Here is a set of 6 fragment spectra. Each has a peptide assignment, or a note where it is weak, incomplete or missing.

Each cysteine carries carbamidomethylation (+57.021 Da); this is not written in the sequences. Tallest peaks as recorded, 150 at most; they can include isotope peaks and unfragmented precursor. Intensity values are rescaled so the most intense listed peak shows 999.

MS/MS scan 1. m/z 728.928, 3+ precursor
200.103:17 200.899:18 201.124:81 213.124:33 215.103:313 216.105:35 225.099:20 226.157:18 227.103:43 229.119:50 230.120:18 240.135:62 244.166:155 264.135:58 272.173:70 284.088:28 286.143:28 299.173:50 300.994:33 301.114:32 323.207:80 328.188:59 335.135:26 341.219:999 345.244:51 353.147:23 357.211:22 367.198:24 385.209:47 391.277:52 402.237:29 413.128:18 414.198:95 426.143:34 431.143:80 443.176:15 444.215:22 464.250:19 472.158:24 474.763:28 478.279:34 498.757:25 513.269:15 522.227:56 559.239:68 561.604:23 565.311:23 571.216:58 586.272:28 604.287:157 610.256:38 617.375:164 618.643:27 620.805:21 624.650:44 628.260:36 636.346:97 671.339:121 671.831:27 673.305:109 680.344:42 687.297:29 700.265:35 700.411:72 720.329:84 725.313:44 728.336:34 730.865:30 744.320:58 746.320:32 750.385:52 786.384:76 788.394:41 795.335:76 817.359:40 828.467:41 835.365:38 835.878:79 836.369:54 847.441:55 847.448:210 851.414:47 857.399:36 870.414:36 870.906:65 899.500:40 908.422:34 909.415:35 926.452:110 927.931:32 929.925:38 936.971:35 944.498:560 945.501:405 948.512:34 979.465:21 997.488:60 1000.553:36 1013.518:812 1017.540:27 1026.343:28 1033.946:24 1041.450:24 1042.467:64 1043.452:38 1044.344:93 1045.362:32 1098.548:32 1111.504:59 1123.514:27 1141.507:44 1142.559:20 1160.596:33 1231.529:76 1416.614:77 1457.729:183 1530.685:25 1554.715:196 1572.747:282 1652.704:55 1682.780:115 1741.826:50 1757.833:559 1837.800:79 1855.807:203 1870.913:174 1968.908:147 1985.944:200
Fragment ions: 272.173 y2 +PR | 225.099 b2 +HS | 472.158 b4 +CS | 700.265 b6 +PM | 1044.344 b10 | 571.216 b11(2+) +P | 746.320 y6-H3PO4 | 817.359 y7-H3PO4 | 1043.452 y9-H3PO4 | 522.227 y9-H3PO4(2+) | 1026.343 b10-H2O
Peptide candidates:
#1 HSCSPMGDGDPEAM(ox)EES(ph)PR (0.90)
Theoretical neutral mass: 2183.7595 Da

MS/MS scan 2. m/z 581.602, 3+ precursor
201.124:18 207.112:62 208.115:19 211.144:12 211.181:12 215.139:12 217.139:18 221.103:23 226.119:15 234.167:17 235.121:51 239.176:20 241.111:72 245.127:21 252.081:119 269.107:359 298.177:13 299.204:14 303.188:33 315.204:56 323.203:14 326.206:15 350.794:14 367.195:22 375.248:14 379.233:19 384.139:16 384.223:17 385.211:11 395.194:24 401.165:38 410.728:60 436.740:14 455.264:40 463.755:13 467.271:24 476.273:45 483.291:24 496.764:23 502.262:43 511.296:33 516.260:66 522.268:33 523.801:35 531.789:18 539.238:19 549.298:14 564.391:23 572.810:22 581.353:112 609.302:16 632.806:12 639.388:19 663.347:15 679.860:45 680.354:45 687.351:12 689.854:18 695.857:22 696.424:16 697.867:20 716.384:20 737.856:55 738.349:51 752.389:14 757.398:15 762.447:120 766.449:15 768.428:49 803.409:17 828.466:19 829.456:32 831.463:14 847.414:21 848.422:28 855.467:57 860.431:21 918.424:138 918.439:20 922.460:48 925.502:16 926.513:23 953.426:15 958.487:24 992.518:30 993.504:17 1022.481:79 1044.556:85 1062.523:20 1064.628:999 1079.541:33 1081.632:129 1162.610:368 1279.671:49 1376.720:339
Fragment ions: 315.204 y3 +PAK | 953.426 y9 | 737.856 y14(2+) | 269.107 b2 +MH | 539.238 b10(2+) | 201.124 y2-NH3 | 298.177 y3-NH3 | 384.223 y4-H3PO4 | 455.264 y5-H3PO4 | 639.388 y7-H3PO4 | 768.428 y8-H3PO4 | 855.467 y9-H3PO4 | 992.518 y10-H3PO4 | 496.764 y10-H3PO4(2+) | 1079.541 y11-H3PO4 | 1279.671 y13-H3PO4 | 1376.720 y14-H3PO4 | 757.398 y15-H3PO4(2+) | 241.111 a2 | 385.211 int. PSLS | 522.268 int. PSLSH | 609.302 int. PSLSHS
Peptide candidates:
#1 MHPSLSHSEALAS(ph)PAK (0.98)
Theoretical neutral mass: 1741.7859 Da

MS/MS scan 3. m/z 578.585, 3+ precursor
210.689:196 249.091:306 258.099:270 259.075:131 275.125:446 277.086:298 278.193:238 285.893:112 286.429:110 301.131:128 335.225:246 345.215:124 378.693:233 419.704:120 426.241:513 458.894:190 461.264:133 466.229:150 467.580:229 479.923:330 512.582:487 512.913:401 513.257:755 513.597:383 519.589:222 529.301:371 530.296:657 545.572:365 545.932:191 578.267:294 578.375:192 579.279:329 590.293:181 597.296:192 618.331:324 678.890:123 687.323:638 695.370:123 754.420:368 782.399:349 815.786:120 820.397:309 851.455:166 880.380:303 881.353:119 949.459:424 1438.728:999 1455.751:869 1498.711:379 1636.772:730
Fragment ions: 345.215 y3 +PTK | 949.459 y8 | 275.125 b2 +HH | 754.420 y7-H3PO4 | 426.241 y8-H3PO4(2+) | 466.229 y8-H2O(2+) | 1498.711 y13-H3PO4 | 687.323 b6-H3PO4 | 545.932 parent-H3PO4(3+)
Peptide candidates:
#1 HHESIT(ph)PPSRS(ph)PTK (0.60)
#2 HHES(ph)ITPPSRS(ph)PTK (0.15)
#3 HHESIT(ph)PPS(ph)RSPTK (0.10)
#4 another sequence or form (0.15)

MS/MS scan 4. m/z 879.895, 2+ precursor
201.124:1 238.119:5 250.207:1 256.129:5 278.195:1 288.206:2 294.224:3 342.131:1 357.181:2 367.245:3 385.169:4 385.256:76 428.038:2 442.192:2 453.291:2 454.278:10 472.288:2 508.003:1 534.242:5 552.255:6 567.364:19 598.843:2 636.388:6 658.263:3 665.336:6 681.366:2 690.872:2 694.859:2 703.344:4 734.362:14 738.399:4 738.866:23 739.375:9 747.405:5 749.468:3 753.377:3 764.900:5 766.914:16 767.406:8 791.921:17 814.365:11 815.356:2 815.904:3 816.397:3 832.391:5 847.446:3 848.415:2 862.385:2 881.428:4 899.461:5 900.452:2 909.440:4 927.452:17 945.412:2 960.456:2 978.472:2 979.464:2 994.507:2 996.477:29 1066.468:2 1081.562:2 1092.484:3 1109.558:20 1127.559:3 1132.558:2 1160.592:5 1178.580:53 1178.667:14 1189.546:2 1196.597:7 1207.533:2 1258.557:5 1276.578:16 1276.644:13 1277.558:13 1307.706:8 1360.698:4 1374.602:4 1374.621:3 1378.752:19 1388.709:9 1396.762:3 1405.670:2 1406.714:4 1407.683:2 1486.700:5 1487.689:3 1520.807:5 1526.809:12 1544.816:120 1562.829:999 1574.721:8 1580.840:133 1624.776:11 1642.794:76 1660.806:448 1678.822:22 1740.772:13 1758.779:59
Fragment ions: 288.206 y2 +LR | 385.256 y3 +P | 552.255 y4 +S(ph) | 665.336 y5 +L | 945.412 y7 +LS(ph) | 1374.621 y11 | 1574.721 y13 +AE | 256.129 b3 +SPA | 385.169 b4 +E | 442.192 b5 +G | 658.263 b7 +SE | 814.365 b8 +R | 927.452 b9 +L | 1207.533 b11 +S(ph)L | 367.245 y3-H2O | 454.278 y4-H3PO4 | 534.242 y4-H2O | 567.364 y5-H3PO4 | 734.362 y6-H3PO4 | 847.446 y7-H3PO4 | 1276.644 y11-H3PO4 | 1405.670 y12-H3PO4 | 703.344 y12-H3PO4(2+) | 738.866 y13-H3PO4(2+) | 238.119 b3-H2O | 909.440 b9-H2O | 996.477 b10-H3PO4 | 1109.558 b11-H3PO4 | 1189.546 b11-H2O | 1276.578 b12-H3PO4 | 1486.700 b14-H3PO4 | 899.461 a9 | 1758.779 parent
Peptide candidates:
#1 SPAEGSERLS(ph)LS(ph)PLR (0.90)
Theoretical neutral mass: 1757.7750 Da

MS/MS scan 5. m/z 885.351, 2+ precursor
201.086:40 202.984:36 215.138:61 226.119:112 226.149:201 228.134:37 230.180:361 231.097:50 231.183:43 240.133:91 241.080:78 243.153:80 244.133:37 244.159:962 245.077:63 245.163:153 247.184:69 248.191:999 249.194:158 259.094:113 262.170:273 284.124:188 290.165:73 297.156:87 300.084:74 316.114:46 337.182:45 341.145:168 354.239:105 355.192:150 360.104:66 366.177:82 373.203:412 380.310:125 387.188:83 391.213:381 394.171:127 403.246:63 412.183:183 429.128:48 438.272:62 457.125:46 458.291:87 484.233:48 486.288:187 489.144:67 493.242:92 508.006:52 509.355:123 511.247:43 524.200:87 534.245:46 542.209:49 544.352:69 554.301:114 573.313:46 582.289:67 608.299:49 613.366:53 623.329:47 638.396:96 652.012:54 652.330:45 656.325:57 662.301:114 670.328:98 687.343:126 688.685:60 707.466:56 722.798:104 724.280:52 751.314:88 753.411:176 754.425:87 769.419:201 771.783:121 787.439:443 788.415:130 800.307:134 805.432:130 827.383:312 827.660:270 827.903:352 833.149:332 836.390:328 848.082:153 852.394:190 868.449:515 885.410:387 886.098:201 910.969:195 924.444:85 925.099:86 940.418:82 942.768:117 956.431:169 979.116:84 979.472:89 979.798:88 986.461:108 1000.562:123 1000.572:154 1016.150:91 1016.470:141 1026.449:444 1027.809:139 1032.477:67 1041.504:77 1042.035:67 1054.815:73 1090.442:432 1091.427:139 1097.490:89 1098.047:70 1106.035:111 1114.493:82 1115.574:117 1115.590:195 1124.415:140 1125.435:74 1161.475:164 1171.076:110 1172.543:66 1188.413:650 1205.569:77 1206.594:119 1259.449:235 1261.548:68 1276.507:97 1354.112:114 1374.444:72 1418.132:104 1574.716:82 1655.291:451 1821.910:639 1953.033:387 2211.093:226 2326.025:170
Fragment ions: 534.245 y4 | 662.301 y6 +GA | 1188.413 y10 | 1259.449 y11 +A | 771.783 y14(2+) +PAD | 800.307 y15(2+) +G | 228.134 b3 +VAG | 511.247 b6 +PAD | 582.289 b7 +A | 387.188 y3-H2O | 1090.442 y10-H3PO4 | 1124.415 y10-CH4SO | 1161.475 y11-H3PO4 | 1276.507 y12-H3PO4 | 722.798 y14-H3PO4(2+) | 751.314 y15-H3PO4(2+) | 493.242 b6-H2O
Peptide candidates:
#1 VAGPADAPM(ox)DS(ph)GAEEEK (0.90)
Theoretical neutral mass: 1768.6863 Da

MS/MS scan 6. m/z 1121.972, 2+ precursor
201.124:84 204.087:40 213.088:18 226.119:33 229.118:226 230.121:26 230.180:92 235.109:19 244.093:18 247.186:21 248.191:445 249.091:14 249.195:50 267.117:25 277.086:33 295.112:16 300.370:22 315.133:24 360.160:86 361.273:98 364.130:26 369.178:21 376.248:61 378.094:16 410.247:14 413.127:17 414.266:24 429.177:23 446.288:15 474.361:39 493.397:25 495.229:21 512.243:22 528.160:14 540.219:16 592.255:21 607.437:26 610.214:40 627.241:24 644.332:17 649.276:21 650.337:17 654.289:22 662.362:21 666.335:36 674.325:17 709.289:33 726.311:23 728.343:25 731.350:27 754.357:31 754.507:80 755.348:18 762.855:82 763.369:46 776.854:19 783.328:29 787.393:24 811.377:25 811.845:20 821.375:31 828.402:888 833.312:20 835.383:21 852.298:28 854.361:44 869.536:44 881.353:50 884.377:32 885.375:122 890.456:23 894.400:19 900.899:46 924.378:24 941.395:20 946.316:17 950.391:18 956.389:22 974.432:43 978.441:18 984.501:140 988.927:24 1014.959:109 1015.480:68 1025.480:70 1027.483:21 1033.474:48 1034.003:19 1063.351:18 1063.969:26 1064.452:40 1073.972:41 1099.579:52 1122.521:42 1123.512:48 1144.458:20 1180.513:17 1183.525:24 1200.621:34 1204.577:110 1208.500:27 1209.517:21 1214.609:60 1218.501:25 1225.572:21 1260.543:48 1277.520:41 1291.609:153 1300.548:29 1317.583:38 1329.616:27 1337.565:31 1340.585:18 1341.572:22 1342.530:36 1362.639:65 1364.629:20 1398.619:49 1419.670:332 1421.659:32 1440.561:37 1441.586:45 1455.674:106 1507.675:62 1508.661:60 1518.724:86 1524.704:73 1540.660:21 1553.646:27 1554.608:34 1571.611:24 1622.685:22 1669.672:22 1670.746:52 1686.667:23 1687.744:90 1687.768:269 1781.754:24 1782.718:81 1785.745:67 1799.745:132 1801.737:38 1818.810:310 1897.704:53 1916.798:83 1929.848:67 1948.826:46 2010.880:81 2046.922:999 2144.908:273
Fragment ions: 674.325 y5 | 731.350 y6 +G | 828.402 y7 +P | 984.501 y9 +GV | 1204.577 y11 +GY | 1291.609 y12 +S | 1362.639 y13 +A | 1419.670 y14 +G | 1518.724 y15 +V | 315.133 b3 +AEN | 429.177 b4 +N | 811.377 y7-NH3 | 956.389 y18-NH3(2+) | 627.241 b6-H3PO4 | 726.311 b7-H3PO4 | 783.328 b8-H3PO4 | 854.361 b9-H3PO4 | 941.395 b10-H3PO4 | 1218.501 b13-H3PO4 | 1317.583 b14-H3PO4 | 654.289 int. PGPTWD
Peptide candidates:
#1 AENNS(ph)EVGASGYGVPGPTWDR (0.99)
Theoretical neutral mass: 2241.9328 Da

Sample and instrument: The sample was prepared from Homo sapiens. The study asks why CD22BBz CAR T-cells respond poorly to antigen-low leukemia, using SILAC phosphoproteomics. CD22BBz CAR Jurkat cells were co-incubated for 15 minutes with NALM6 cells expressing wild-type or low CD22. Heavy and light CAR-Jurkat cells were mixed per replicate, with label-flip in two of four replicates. The proteins underwent trypsin digestion. The instrument in this experiment was Q Exactive HF-X. Peaks come from MaxQuant's processed lists, in which most multiply charged fragments are given as 1+.